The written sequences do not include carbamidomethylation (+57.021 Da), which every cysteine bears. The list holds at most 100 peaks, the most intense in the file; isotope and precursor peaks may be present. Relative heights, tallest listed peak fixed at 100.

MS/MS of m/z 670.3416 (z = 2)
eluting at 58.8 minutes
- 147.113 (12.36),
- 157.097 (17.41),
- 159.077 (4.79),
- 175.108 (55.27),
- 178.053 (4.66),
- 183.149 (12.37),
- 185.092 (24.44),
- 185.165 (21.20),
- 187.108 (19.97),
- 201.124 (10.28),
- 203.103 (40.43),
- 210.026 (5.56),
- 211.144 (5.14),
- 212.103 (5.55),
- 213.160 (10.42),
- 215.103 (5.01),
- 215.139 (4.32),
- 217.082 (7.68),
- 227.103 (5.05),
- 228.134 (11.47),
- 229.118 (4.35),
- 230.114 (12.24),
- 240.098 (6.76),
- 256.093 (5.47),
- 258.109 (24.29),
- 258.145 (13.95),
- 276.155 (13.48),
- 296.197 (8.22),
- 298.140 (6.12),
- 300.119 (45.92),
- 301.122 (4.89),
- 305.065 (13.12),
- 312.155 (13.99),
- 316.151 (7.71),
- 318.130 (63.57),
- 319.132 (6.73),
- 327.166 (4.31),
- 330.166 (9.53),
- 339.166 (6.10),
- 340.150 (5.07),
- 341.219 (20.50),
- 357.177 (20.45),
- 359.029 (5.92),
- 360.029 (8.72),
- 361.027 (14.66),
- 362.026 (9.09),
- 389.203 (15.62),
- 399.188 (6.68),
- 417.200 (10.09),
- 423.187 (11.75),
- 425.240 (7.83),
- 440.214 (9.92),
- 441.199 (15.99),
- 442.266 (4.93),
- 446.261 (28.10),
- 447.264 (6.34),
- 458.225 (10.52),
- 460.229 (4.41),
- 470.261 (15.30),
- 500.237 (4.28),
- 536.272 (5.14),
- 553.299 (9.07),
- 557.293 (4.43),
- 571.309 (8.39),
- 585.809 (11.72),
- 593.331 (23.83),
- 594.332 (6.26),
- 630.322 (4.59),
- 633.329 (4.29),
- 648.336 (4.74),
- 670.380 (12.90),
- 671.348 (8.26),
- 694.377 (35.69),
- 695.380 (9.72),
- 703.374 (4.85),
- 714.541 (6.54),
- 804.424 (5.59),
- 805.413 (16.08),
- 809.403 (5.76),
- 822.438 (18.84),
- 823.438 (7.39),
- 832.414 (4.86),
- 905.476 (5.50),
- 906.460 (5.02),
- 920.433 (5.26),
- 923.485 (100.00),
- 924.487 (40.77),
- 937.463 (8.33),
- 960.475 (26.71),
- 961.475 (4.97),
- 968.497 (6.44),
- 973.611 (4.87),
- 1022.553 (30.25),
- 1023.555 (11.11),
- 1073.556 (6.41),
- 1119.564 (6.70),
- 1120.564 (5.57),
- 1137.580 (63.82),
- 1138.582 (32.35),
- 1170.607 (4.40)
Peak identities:
ion	m/z
y1	147.113
y2	276.155
y4	446.261
y5	593.331
y6	694.377
y7	822.438
y8	923.485
y9	1022.553
y10	1137.580
b2	203.103
b3	318.130
b4	417.200
y2-H2O	258.145
y7-H2O	804.424
y7-NH3	805.413
y8-H2O	905.476
y8-NH3	906.460
y10-H2O	1119.564
b2-H2O	185.092
b3-H2O	300.119
b4-H2O	399.188
b5-H2O	500.237
a2	175.108
a4	389.203
int DV-CO	187.108
int VT	201.124
int TQ-H2O	212.103
int DV	215.103
int TD	217.082
int TQ	230.114
int TDV-H2O	298.140
int TDV	316.151
b3-H2O isotope	301.122
b3 isotope	319.132
y4 isotope	447.264
y5 isotope	594.332
y6 isotope	695.380
y7 isotope	823.438
y8 isotope	924.487
y9 isotope	1023.555
y10-H2O isotope	1120.564
y10 isotope	1138.582
First choice: TTDVTQTFGIEK
Confidence: 0.99
Chemical formula: C58H94N14O22
Mass error: +1.4 ppm
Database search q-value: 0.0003
Protein match: Hepatocyte growth factor activator serine protease (Hgfac, Q9R098)
Position in protein: 468-479
Organism: Mus musculus
Precursor neutral mass: 1338.669 Da
Order taken from the database: G9-I10
Further peaks fit a co-eluting peptide: VAPLGAELQESAR (2+, m/z 670.86): y6 703.374, y7 832.414, y9 960.475, y10 1073.556, y11 1170.607

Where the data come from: Species: Mus musculus. Recorded for this sample: material: cerebrospinal fluid. The protease here was trypsin. Instrument: Q Exactive HF, HCD.